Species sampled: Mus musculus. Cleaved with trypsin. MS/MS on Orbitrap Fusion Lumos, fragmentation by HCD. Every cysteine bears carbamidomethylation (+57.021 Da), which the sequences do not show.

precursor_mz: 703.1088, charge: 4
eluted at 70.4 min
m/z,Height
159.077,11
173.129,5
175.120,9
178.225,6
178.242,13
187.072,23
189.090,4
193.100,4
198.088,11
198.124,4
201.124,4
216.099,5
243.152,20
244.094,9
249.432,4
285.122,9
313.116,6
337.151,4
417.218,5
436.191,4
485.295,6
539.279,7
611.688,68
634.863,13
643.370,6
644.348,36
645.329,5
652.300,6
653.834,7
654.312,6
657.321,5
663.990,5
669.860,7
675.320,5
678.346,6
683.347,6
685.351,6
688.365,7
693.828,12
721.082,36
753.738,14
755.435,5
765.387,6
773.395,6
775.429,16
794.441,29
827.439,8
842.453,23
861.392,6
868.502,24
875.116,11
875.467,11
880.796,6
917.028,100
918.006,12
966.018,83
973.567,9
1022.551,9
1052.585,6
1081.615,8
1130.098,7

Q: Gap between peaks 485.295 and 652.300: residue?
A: That is a gap of 167.005, so it matches serine (S) with phosphorylation (residue mass 166.998).

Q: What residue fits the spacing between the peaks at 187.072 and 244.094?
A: The spacing comes out at 57.022. That corresponds to glycine (G), residue mass 57.021.

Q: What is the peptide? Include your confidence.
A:
* ADGSGYGSALPPEKLPYLVELS[Phospho]PGRR - very high, 99%

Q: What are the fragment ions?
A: 175.120 (y1); 485.295 (y4); 243.152 (y4²⁺); 652.300 (y5); 765.387 (y6); 966.018 (y16²⁺); 644.348 (y16³⁺); 1022.551 (y17²⁺); 1130.098 (y20²⁺); 753.738 (y20³⁺); 875.116 (y24³⁺); 685.351 (y25⁴⁺); 187.072 (b2); 244.094 (b3); 634.863 (y11-H3PO4²⁺); 868.502 (y15-H3PO4²⁺); 917.028 (y16-H3PO4²⁺); 973.567 (y17-H3PO4²⁺); 313.116 (b4-H2O); 861.392 (b10-H2O); 159.077 (a2); 216.099 (a3)